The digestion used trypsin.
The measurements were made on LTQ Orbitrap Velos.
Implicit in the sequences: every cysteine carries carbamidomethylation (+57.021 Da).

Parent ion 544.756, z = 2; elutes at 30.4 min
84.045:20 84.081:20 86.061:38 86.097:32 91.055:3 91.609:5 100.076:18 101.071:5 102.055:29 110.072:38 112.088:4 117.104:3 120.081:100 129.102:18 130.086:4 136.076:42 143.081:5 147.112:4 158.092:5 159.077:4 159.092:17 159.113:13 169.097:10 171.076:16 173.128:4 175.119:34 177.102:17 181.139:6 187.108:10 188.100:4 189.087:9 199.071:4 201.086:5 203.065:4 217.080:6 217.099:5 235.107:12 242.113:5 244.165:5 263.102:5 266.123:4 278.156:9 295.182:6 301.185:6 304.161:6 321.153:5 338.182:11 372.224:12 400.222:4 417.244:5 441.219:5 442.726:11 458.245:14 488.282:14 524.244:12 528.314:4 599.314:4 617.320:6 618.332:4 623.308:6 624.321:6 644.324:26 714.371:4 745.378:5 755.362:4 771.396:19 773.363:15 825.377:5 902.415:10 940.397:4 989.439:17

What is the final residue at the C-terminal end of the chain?
Arginine, i.e. R.

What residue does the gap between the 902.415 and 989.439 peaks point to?
It works out to 87.024, which fits serine (S) (residue mass 87.032).

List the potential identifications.
VSEEWYNR[Label:13C(6)] - 99%

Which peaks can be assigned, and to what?
mz,ion
84.045,imm. E-18
102.055,imm. E
136.076,imm. Y
159.092,imm. W
159.113,a2
169.097,b2-18
181.139,y1
187.108,b2
278.156,y2-17
295.182,y2
441.219,y3-17
458.245,y3
644.324,y4
755.362,y5-18
773.363,y5
902.415,y6
989.439,y7